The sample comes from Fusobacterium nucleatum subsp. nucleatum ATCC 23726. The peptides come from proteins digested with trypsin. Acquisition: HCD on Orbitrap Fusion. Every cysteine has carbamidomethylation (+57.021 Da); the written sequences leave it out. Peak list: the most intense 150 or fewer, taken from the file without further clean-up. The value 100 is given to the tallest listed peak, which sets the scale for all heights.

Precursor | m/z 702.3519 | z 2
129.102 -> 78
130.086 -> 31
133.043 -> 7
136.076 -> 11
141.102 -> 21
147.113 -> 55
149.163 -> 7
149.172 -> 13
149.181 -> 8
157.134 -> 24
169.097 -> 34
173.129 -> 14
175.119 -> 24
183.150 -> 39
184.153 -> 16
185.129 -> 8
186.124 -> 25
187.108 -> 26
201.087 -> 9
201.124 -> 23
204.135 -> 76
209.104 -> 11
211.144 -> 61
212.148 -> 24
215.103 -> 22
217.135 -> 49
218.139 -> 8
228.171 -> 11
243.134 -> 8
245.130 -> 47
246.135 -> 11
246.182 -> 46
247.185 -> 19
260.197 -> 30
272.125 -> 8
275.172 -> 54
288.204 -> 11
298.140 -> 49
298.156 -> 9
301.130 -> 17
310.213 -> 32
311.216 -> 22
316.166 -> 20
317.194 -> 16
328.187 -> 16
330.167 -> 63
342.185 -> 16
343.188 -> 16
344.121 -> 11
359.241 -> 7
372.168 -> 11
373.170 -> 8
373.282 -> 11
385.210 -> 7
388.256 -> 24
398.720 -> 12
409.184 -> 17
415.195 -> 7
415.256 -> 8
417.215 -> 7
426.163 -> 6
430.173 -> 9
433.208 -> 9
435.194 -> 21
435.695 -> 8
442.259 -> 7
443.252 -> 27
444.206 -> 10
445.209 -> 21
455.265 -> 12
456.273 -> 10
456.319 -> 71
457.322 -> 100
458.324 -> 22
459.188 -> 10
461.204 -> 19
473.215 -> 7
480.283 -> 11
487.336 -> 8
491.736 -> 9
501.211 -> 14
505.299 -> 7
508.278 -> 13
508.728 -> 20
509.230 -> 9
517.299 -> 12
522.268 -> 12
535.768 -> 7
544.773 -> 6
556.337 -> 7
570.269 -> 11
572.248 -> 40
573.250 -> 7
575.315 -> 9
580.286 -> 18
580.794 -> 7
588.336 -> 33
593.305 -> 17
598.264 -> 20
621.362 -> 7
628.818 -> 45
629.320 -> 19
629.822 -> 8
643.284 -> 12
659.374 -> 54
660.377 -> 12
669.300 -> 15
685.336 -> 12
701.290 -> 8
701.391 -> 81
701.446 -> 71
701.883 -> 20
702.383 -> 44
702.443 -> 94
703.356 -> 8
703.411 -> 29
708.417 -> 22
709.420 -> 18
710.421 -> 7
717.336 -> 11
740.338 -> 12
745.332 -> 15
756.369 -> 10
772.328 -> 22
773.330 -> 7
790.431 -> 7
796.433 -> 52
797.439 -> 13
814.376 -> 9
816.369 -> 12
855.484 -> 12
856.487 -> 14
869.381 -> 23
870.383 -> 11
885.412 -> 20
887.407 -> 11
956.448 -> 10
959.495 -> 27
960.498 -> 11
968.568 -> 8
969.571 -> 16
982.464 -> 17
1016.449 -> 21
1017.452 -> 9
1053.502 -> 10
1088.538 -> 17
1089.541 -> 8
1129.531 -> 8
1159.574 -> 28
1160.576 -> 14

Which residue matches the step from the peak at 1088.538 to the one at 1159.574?
Observed difference: 71.036. Matching residue: alanine (A). Residue mass: 71.037.

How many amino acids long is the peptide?
13 amino acid residues.

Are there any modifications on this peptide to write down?
The answer is no.

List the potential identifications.
FPAEYHAAELAGK, 0.99

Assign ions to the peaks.
y(1) at 147.113, y(2) at 204.135, y(3) at 275.172, y(4) at 388.256, y(5) at 517.299, y(6) at 588.336, y(7) at 659.374, y(8) at 796.433, y(8)++ at 398.720, y(9) at 959.495, y(10) at 1088.538, y(10)++ at 544.773, y(11) at 1159.574, y(11)++ at 580.286, y(12)++ at 628.818, b(2) at 245.130, b(3) at 316.166, b(4) at 445.209, b(6) at 745.332, b(7) at 816.369, b(8) at 887.407, b(8)++ at 444.206, b(9) at 1016.449, b(9)++ at 508.728, b(10) at 1129.531, y(1)-H2O at 129.102, y(1)-NH3 at 130.086, y(2)-H2O at 186.124, y(2)-NH3 at 187.108, y(10)-H2O++ at 535.768, b(3)-H2O at 298.156, a(2) at 217.135, a(4) at 417.215, a(6) at 717.336, int. AAE at 272.125, int. PAE at 298.140, int. YHA at 372.168, int. AAEL at 385.210, int. HAAE at 409.184, int. EYH at 430.173, int. PAEY at 461.204, int. AEYH at 501.211, int. PAEYH at 598.264, int. PAEYHA at 669.300, Y immonium at 136.076, a(2) isotope at 218.139, b(2) isotope at 246.135, b(9)++ isotope at 509.230, y(11)++ isotope at 580.794, y(12)++ isotope at 629.320, y(12)++ 2nd isotope at 629.822, y(7) isotope at 660.377, y(8) isotope at 797.439, y(9) isotope at 960.498, b(9) isotope at 1017.452, y(10) isotope at 1089.541, y(11) isotope at 1160.576

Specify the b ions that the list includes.
b2, b3, b4, b6, b7, b8, b9 and b10.

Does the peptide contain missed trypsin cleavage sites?
No missed sites.